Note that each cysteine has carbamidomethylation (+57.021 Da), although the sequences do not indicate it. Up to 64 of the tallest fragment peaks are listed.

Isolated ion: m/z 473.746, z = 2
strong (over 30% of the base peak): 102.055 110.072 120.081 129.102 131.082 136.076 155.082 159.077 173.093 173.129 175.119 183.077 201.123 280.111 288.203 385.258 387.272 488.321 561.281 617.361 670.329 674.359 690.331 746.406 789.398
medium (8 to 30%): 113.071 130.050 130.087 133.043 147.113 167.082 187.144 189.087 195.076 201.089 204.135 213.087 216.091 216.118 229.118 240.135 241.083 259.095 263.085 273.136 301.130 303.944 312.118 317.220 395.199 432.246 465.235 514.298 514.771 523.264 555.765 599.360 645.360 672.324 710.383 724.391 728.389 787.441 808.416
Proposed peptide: EAEETVLR
How sure: 0.99
Modified residues: none
Elemental formula: C39H67N11O16
Calculated mass: 945.4767 Da
Intensity explained: 29%
Cleavages seen: 6 of 7
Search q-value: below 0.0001
Protein match: Golgin subfamily A member 4 (Golga4, Q91VW5)
Observed mass: 945.477 Da
Residues the ladder does not order: E1-A2
Peak identities: {"102.055": "a(1)", "173.093": "a(2)", "175.119": "y(1)", "183.077": "b(2)-H2O", "201.089": "b(2)", "288.203": "y(2)", "312.118": "b(3)-H2O", "387.272": "y(3)", "465.235": "precursor-NH3²⁺", "488.321": "y(4)", "617.361": "y(5)", "728.389": "y(6)-H2O", "746.406": "y(6)"}

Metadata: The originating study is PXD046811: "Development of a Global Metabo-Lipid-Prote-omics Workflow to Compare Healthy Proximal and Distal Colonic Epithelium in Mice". Taxonomy: Mus musculus. Recorded for this sample: genotype: wild type; health: healthy. The protein sample was treated with trypsin for digestion. Fragmentation was carried out by HCD, with Q Exactive HF-X as the instrument.